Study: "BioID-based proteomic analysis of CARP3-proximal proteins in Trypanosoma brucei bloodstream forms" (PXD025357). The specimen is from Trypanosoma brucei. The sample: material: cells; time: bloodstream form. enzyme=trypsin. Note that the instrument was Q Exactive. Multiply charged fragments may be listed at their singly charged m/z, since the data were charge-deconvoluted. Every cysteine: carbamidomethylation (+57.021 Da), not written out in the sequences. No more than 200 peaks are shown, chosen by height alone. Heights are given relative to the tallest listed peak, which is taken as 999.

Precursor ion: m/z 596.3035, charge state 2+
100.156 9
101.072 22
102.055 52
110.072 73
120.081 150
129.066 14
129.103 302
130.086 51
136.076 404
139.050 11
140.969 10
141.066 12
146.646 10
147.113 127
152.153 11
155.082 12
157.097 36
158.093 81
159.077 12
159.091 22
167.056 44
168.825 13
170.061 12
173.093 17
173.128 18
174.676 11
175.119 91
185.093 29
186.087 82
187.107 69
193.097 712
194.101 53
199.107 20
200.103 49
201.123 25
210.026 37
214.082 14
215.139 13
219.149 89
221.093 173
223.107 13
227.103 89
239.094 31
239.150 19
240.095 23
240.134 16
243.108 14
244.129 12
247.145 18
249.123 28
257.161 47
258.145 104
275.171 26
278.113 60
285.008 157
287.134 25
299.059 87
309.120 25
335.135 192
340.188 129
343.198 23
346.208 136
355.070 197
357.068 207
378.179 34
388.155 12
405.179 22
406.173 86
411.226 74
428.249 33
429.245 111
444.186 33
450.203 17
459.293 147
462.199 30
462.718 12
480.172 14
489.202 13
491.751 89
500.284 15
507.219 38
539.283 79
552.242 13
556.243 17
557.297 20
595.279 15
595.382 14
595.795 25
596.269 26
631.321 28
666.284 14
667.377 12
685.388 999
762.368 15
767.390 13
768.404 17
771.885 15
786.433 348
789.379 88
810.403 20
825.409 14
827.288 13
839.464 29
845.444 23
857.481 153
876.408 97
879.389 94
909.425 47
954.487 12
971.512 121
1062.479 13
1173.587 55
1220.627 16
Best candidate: GYNATPELAQK
Match confidence: almost certain, 99%
Chemical formula: C52H82N14O18; Calculated monoisotopic mass: 1190.5932 Da; Precursor error: -0.6 ppm; Intensity explained: 66%; Protein match: Multifunctional fusion protein (Tb10.70.4280, Q38BS5); Protein positions: 80-90; Organism: Trypanosoma brucei; Observed mass: 1190.592 Da; Order not fixed by the main ion series: G1-Y2, P6-E7
Identified fragments: 147.113: y1; 275.171: y2; 346.208: y3; 459.293: y4; 685.388: y6; 343.198: y6 2+; 786.433: y7; 857.481: y8; 429.245: y8 2+; 971.512: y9; 221.093: b2; 335.135: b3; 406.173: b4; 507.219: b5; 129.103: y1-H2O; 130.086: y1-NH3; 257.161: y2-H2O; 258.145: y2-NH3; 667.377: y6-H2O; 839.464: y8-H2O; 954.487: y9-NH3; 193.097: a2; 378.179: a4; 155.082: int(AT-H2O); 158.093: int(NA-CO); 173.093: int(AT); 186.087: int(NA); 199.107: int(TP); 200.103: int(AQ); 227.103: int(PE); 278.113: int(YN); 287.134: int(NAT); 340.188: int(PEL); 411.226: int(PELA); 539.283: int(PELAQ); 101.072: imm(Q); 102.055: imm(E); 136.076: imm(Y); 194.101: a2 M+1